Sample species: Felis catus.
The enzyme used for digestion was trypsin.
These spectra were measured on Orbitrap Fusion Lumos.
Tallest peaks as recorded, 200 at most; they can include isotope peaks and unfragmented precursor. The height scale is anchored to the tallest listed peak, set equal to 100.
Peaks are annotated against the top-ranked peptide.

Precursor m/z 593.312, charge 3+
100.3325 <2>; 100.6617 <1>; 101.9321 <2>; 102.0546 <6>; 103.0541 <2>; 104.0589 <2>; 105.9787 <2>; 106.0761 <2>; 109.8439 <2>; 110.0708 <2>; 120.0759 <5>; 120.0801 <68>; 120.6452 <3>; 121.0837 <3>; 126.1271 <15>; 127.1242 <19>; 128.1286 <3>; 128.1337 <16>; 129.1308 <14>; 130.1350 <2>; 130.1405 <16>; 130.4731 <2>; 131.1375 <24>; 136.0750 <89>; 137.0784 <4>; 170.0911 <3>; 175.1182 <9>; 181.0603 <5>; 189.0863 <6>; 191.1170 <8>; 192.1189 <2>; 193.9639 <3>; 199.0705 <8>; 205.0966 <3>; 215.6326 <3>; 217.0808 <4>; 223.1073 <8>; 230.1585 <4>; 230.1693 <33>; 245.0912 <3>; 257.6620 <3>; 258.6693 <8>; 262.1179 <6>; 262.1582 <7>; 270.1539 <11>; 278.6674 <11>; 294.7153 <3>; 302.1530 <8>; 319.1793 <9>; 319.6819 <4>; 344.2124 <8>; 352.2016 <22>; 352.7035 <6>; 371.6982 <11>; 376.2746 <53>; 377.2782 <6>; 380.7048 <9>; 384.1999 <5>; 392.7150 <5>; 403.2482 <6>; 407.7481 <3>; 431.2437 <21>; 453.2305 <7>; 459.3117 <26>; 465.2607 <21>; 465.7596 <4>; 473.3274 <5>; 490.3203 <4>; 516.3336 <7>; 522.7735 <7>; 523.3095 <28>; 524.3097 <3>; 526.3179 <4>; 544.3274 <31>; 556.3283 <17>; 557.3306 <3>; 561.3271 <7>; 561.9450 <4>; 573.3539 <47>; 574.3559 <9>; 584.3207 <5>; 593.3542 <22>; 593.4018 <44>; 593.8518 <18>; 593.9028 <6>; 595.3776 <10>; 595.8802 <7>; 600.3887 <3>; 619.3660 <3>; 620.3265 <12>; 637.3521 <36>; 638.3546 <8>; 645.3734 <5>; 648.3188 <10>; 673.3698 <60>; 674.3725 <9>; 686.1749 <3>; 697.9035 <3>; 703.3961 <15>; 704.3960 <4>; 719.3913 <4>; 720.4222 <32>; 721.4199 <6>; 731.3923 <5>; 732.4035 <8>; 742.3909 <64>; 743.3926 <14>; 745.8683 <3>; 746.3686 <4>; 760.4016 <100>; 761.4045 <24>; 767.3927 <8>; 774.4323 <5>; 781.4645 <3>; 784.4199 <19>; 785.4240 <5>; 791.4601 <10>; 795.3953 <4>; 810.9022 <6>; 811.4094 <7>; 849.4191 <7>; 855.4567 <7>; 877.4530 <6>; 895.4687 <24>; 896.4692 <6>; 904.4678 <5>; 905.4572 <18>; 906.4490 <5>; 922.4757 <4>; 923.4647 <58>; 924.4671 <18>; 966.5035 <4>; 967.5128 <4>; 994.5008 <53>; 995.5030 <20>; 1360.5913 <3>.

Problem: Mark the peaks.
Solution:
102.0546	imm(E)
120.0801	imm(F)
121.0837	imm(F)+i
126.1271	reporter
127.1242	reporter
128.1286	reporter
128.1337	reporter
129.1308	reporter
130.1350	reporter
130.1405	reporter
131.1375	reporter
136.0750	imm(Y)
137.0784	imm(Y)+i
189.0863	internal ES-CO
199.0705	internal ES-H2O
217.0808	internal ES
230.1585	y2-CH4SO^2
230.1693	tag ion
262.1179	internal FN
262.1582	y2^2
319.1793	y3^2
319.6819	y3^2+i
344.2124	b1
376.2746	y1
377.2782	y1+i
384.1999	y4-NH3^2
392.7150	y4^2
403.2482	a2
431.2437	b2
459.3117	y2-CH4SO
516.3336	a3
523.3095	y2
524.3097	y2+i
526.3179	b3-H2O
544.3274	b3
573.3539	y3-CH4SO
574.3559	y3-CH4SO+i
620.3265	y3-NH3
637.3521	y3
638.3546	y3+i
645.3734	a4
673.3698	b4
674.3725	b4+i
720.4222	y4-CH4SO
721.4199	y4-CH4SO+i
732.4035	a5
742.3909	b5-H2O
743.3926	b5-H2O+i
760.4016	b5
761.4045	b5+i
767.3927	y4-NH3
784.4199	y4
785.4240	y4+i
791.4601	y5-CH4SO
855.4567	y5
895.4687	a6
896.4692	a6+i
905.4572	b6-H2O
923.4647	b6
924.4671	b6+i
966.5035	a7
967.5128	a7+i
994.5008	b7
995.5030	b7+i

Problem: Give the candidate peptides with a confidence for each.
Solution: (tmt)-NSLESYAFNM(ox)K(tmt)
Match confidence: very strong

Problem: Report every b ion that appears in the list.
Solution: b1, b2, b3, b4, b5, b6 and b7.

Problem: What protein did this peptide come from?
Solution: Heat shock protein family A (Hsp70) member 8 (HSPA8, A0ABI7YYV4), residues 549 to 559.

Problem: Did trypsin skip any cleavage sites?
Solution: No.